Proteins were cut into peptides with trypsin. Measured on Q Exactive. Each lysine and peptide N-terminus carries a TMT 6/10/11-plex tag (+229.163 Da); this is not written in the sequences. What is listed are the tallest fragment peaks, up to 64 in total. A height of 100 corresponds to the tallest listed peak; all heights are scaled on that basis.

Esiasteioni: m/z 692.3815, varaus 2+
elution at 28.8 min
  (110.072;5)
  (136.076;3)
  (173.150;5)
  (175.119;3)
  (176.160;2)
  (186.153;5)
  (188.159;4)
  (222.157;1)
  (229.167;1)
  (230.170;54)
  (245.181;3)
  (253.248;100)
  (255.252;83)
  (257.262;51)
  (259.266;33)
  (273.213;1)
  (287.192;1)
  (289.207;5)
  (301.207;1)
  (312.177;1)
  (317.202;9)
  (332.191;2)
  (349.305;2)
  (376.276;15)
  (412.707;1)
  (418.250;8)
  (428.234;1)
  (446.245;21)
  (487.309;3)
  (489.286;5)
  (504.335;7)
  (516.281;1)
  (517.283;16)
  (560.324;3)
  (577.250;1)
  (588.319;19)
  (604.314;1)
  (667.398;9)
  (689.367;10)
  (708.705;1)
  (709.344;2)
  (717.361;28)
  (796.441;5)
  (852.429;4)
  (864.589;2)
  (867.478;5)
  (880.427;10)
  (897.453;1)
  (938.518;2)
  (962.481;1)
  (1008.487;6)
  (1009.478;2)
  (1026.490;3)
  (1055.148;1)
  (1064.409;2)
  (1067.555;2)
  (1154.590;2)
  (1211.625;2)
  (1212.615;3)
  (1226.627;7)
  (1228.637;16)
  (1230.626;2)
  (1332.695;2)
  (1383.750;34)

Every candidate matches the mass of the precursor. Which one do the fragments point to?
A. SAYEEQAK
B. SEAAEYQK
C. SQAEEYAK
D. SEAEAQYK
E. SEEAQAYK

B.

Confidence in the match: firm
Marked peaks:
- intact tag, 230.170
- precursor, 1383.750
- b5, 717.361
- b2, 446.245
- b4, 588.319
- b3, 517.283
- y1, 376.276
- b6, 880.427
- a5, 689.367
- b1, 317.202
- y3, 667.398
- a2, 418.250
- y2, 504.335
- b7, 1008.487
- y5, 867.478
- y4, 796.441
- a1, 289.207
- a3, 489.286
- a6, 852.429
- Imm-Y, 136.076
- a4, 560.324
- y2-NH3, 487.309
- y6, 938.518
- y7, 1067.555
- b2-H2O, 428.234